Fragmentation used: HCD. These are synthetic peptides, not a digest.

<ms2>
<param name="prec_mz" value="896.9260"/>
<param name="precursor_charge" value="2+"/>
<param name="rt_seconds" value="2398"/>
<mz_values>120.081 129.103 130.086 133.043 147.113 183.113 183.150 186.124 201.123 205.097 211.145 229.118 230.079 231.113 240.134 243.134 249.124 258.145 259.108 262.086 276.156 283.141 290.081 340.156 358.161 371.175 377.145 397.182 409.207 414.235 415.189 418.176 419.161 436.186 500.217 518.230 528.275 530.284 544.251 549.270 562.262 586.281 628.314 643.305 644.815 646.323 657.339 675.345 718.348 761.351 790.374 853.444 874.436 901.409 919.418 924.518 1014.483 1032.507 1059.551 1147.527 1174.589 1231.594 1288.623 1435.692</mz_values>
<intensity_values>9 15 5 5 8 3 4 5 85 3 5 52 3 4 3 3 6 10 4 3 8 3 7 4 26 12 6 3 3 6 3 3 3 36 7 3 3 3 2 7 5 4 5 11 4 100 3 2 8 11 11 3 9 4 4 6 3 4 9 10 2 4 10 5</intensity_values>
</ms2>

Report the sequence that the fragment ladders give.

With a charge of 2+, the precursor at m/z 896.9260 amounts to 1791.837 Da as a neutral molecule.

y-ion series, C-terminus onward, starting at 19.018 (water plus a proton):
y1 147.113: +128.095 = K
y2 276.156: +129.043 = E
y3 436.186: +160.030 = C(+57.02)
y4 549.270: +113.084 = L/I
y5 646.323: +97.053 = P
y6 761.351: +115.028 = D
y7 874.436: +113.085 = L/I
y9 1059.551: +185.115 = a gap that fits G + K (order open)
y10 1174.589: +115.038 = D
y11 1231.594: +57.005 = G
y12 1288.623: +57.029 = G
y13 1435.692: +147.069 = F
Delta (MH+ - last y): 357.15 = a gap that this step does not resolve

b series, read from the N-terminus, starting from a proton (1.007):
b2 229.118: +228.111 = a gap that fits D + L/I, or E + V, or M + P (order open)
b3 358.161: +129.043 = E
b(n) 919.418: +561.257 = a gap that this step does not resolve
b(n) 1032.507: +113.089 = L/I
b(n) 1147.527: +115.020 = D

Combined: {228.111}EFGGD{185.115}LDPLC[Carbamidomethyl]EK. These steps give only the mass of each gap. L stands for leucine or isoleucine, which have the same mass.

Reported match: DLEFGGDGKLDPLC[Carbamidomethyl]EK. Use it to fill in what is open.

The gap of 228.111 is DL, calculated 228.111.
The gap of 185.115 is GK, calculated 185.116.
Its calculated mass is 1791.835 Da, and the precursor gives 1791.837.

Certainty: confident
Assigned peaks:
120.081 immonium F
129.103 y1-H2O
130.086 y1-NH3
133.043 immonium C(cam)
147.113 y1
183.150 internal PL-CO
186.124 internal GK
201.123 a2
205.097 internal FG
211.145 internal PL
229.118 b2
230.079 internal GGD
243.134 internal LE
258.145 y2-H2O
262.086 internal C[Carbamidomethyl]E-CO
276.156 y2
290.081 internal C[Carbamidomethyl]E
358.161 b3
371.175 internal PLC[Carbamidomethyl]
377.145 internal FGGD
414.235 internal DGKL
418.176 y3-H2O
419.161 y3-NH3
436.186 y3
500.217 internal PLC[Carbamidomethyl]E
530.284 y9++
549.270 y4
628.314 y5-H2O
644.815 y12++
646.323 y5
718.348 y13++
761.351 y6
874.436 y7
901.409 b9-H2O
919.418 b9
1014.483 b10-H2O
1032.507 b10
1059.551 y9
1147.527 b11
1174.589 y10
1231.594 y11
1288.623 y12
1435.692 y13